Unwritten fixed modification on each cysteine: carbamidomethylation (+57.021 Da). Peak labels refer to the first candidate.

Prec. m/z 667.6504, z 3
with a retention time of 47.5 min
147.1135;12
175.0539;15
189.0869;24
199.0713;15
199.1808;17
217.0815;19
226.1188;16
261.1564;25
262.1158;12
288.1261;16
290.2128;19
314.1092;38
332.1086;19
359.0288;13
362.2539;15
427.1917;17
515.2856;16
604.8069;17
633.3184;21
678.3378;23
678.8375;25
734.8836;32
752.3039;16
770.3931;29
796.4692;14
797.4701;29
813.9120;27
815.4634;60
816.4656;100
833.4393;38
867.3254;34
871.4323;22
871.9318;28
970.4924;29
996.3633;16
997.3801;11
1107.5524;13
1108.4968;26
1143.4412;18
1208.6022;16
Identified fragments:
| m/z | ion |
|---|---|
| 833.4393 | y8 |
| 734.8836 | y13^2+ |
| 770.3931 | y14^2+ |
| 970.4924 | y9 |
| 871.9318 | y16^2+ isotope |
| 813.9120 | y15^2+ |
| 678.8375 | y12^2+ isotope |
| 261.1564 | y2 |
| 678.3378 | y12^2+ |
| 871.4323 | y16^2+ |
| 633.3184 | y6 |
| 332.1086 | int(EDS) |
| 604.8069 | y11^2+ |
| 1208.6022 | y11 |
| 1107.5524 | y10 |
| 147.1135 | y1 |
First choice: [Carbamyl]-SEDSALFTHHSLGSEVNK [0.99]
Modifications: carbamylation on the N-terminus
Elemental formula: C84H129N25O32
Calculated mass: 1999.9235 Da
Explained intensity: 40%
Bonds covered: 12 of 17
Protein's organism: Homo sapiens
Order taken from the database: S1-E2, S11-L12, G13-V16

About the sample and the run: The biological source of the sample is Homo sapiens. Sample conditions: strain: U2OS; treatment: hydroxyurea; time: 24 h; extract: His10-SUMO-2 conjugate purification (denaturing). Peptides were generated by digestion with trypsin. Peptide fragmentation: HCD.